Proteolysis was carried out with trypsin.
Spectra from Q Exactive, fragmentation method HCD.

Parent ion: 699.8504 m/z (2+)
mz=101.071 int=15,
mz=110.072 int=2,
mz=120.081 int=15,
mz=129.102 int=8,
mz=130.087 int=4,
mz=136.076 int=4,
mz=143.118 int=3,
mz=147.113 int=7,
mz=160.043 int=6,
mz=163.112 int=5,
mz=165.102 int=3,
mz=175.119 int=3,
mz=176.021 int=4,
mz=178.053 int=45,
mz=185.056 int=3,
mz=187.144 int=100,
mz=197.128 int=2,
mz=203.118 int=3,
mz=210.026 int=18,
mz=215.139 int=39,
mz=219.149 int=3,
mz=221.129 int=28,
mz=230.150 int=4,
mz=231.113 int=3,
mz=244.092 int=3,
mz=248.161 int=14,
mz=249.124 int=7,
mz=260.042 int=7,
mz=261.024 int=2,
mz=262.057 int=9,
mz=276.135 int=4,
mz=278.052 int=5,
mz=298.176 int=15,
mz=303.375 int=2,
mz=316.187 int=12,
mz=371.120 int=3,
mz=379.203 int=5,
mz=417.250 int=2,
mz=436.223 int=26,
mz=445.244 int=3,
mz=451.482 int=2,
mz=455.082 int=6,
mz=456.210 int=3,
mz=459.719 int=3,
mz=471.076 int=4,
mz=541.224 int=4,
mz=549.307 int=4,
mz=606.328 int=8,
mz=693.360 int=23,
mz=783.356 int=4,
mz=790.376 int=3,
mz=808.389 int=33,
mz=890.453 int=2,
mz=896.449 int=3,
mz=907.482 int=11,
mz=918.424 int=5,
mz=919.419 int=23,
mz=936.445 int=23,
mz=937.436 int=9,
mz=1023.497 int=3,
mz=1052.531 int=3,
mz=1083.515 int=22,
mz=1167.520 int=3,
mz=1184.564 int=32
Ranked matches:
- TLTFQDSGIGMTK, probability 0.75
- TITFQDSGIGMTK, probability 0.25
Measured neutral mass: 1397.686 Da
Fragment matches, assuming the first: 101.071 immonium Q; 120.081 immonium F; 129.102 y1-H2O; 130.087 y1-NH3; 147.113 y1; 187.144 a2; 197.128 b2-H2O; 215.139 b2; 221.129 int TF-CO; 230.150 y2-H2O; 231.113 int TF-H2O; 244.092 int QD; 248.161 y2; 249.124 int TF; 276.135 int FQ; 298.176 b3-H2O; 316.187 b3; 379.203 y3; 436.223 y4; 445.244 b4-H2O; 459.719 y9-H2O++; 549.307 y5; 606.328 y6; 693.360 y7; 790.376 y8-H2O; 808.389 y8; 919.419 y9-NH3; 936.445 y9; 1083.515 y10; 1184.564 y11